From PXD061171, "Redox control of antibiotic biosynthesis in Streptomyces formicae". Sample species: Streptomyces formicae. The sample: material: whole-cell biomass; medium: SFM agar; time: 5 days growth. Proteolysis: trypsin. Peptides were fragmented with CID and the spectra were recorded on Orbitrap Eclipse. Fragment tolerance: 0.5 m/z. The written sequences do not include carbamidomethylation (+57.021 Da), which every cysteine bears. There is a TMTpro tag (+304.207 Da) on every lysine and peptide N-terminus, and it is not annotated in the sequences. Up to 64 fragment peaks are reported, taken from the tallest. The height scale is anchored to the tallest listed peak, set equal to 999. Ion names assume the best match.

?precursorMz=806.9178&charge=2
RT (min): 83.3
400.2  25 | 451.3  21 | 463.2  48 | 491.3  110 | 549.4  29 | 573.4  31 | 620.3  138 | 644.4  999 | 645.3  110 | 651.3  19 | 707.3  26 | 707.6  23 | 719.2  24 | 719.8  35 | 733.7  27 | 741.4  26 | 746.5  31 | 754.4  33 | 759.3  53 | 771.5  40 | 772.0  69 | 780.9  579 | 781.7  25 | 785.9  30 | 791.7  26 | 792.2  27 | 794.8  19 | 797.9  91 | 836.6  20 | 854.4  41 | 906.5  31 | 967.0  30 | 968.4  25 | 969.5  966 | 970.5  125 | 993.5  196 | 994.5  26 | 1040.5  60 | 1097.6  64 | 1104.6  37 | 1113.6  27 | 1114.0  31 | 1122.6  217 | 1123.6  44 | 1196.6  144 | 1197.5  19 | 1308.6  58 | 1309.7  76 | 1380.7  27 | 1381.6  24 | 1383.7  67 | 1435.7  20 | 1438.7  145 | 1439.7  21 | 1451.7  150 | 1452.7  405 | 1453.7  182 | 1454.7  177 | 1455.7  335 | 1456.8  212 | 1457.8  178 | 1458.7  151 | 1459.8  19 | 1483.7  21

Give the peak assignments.
  573.4 y5
  644.4 y6
  759.3 y7
  906.5 y8
  993.5 y9
  1122.6 y10
  491.3 b1
  620.3 b2
  707.3 b3
  854.4 b4
  969.5 b5
  1040.5 b6
  1097.6 b7
  1196.6 b8
  1309.7 b9
  1438.7 b10
  400.2 y3-NH3
  741.4 y7-H2O
  1104.6 y10-H2O
  463.2 a1
  797.9 prec-H2O++
  645.3 y6 iso1
  970.5 b5 iso1
  994.5 y9 iso1
  1123.6 y10 iso1
  1197.5 b8 iso1
  1439.7 b10 iso1

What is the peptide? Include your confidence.
WESFDAGVLER (almost certain, 99%)

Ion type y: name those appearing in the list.
y5, y6, y7, y8, y9 and y10.

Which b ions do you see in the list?
b1, b2, b3, b4, b5, b6, b7, b8, b9 and b10.